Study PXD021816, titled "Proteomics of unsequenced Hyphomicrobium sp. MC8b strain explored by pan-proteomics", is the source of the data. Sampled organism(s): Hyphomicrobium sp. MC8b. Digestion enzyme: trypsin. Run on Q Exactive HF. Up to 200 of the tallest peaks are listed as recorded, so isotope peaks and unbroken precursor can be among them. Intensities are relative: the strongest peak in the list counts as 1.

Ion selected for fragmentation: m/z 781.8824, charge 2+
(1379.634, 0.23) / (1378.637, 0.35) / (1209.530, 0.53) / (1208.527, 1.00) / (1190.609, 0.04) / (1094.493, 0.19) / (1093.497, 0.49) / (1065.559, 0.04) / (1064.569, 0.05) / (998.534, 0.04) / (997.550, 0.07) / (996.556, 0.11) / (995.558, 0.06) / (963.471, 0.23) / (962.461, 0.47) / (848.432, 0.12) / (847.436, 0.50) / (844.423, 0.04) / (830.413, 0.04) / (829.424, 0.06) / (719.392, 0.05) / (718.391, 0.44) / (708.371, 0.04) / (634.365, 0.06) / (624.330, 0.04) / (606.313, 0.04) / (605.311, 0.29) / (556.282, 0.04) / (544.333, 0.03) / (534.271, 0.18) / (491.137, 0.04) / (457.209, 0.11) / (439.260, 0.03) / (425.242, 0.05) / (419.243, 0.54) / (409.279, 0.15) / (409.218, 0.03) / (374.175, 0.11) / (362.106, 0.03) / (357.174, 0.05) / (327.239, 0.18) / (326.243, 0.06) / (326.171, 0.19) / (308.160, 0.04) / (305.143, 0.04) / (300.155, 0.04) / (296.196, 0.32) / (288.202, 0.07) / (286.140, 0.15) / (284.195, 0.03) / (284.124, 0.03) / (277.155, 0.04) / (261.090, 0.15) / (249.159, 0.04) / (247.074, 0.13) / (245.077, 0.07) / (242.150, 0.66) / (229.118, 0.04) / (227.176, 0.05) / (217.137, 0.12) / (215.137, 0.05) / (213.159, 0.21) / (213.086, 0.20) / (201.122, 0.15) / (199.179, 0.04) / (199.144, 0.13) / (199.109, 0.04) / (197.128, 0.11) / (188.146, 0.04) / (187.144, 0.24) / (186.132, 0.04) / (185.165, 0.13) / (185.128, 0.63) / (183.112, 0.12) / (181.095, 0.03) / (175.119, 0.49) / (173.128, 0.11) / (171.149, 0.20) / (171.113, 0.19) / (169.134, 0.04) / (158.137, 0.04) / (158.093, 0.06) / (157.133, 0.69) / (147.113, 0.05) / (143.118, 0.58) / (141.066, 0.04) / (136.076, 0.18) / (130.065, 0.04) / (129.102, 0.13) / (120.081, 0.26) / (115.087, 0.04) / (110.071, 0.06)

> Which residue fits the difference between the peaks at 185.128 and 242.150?
Observed 57.022, residue mass 57.021, matched to glycine (G).

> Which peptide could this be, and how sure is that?
AIGIDMDELADMIR (0.99)

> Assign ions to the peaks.
175.119: y1, 288.202: y2, 419.243: y3, 534.271: y4, 605.311: y5, 718.391: y6, 847.436: y7, 962.461: y8, 1093.497: y9, 1208.527: y10, 1378.637: y12, 185.128: b2, 242.150: b3, 158.093: y1-17, 829.424: y7-18, 830.413: y7-17, 157.133: a2, 143.118: int IG-28, 171.113: int IG, 201.122: int ID-28, 229.118: int ID, 245.077: int DE, 247.074: int DM, 284.195: int IGI, 286.140: int GID, 300.155: int LAD, 158.137: a2 13C, 186.132: b2 13C, 606.313: y5 13C, 719.392: y6 13C, 848.432: y7 13C, 963.471: y8 13C, 1094.493: y9 13C, 1209.530: y10 13C, 1379.634: y12 13C

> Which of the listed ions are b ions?
b2 and b3.